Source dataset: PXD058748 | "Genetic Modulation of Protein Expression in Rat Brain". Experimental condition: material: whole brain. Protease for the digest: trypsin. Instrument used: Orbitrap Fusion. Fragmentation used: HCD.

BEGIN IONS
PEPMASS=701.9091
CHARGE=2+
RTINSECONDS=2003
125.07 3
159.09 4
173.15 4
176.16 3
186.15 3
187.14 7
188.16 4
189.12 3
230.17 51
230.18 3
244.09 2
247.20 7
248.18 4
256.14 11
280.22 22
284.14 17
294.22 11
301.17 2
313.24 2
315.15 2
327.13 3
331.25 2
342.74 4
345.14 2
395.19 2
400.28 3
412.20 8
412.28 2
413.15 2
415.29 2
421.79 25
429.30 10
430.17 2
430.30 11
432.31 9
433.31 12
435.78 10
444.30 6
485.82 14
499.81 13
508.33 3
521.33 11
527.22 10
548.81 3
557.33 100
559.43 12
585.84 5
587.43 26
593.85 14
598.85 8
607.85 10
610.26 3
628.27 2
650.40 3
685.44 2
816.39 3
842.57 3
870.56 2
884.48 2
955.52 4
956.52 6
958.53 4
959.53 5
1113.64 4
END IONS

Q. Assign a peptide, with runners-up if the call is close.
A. [TMT6plex]-K[TMT6plex]PWQDTLG
Confidence: fairly confident, 90%
Lower-ranked matches: nothing close

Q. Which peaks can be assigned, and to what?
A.
557.33  b5(2+)
230.17  whole tag
587.43  b1
499.81  b4(2+)
559.43  a1
527.22  int PWQD
607.85  b6(2+)
598.85  b6-H2O(2+)
412.20  int PWQ
1113.64  b5
159.09  Imm-W
842.57  a3
548.81  b5-NH3(2+)
816.39  y7
327.13  int QDT-H2O
189.12  y2
430.17  int WQD
345.14  int QDT
628.27  int PWQDT
870.56  b3

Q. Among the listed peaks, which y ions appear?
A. y2 and y7.

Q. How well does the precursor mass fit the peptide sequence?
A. The calculated m/z comes out at 701.9084, for an error of +1.0 ppm.

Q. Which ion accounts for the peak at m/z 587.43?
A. That's b1 at m/z 587.43, in other words the first residue (K), charge 1+.